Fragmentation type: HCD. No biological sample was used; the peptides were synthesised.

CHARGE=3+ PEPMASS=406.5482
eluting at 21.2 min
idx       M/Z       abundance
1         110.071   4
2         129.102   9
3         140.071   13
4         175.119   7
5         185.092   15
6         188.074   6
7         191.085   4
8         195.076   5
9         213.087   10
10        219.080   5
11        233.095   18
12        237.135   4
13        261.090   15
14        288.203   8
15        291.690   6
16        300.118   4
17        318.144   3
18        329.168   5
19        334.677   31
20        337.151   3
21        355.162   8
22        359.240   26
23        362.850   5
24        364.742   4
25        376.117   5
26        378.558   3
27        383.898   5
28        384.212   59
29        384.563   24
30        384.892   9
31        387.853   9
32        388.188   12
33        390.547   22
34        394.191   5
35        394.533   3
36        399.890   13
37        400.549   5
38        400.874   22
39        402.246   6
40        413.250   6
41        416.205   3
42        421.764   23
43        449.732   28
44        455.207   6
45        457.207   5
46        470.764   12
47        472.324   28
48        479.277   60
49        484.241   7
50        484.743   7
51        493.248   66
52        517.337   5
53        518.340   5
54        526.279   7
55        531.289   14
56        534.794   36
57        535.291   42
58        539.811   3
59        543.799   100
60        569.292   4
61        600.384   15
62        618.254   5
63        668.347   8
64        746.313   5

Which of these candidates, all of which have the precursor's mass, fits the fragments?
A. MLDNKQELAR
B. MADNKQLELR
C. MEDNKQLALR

C
Matched b and y ions per candidate: 3 for A, 3 for B and 13 for C.

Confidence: confident
Explained peaks:
y1: 175.119
a2: 233.095
b2: 261.090
y2: 288.203
y3: 359.240
y6++: 364.742
b3: 376.117
precursor-H2O+++: 400.549
precursor-NH3+++: 400.874
y7-NH3++: 413.250
y7++: 421.764
b8-NH3++: 457.207
y8-NH3++: 470.764
y4: 472.324
y8++: 479.277
y9-H2O++: 534.794
y9-NH3++: 535.291
y9++: 543.799
y5: 600.384
b5: 618.254
b6: 746.313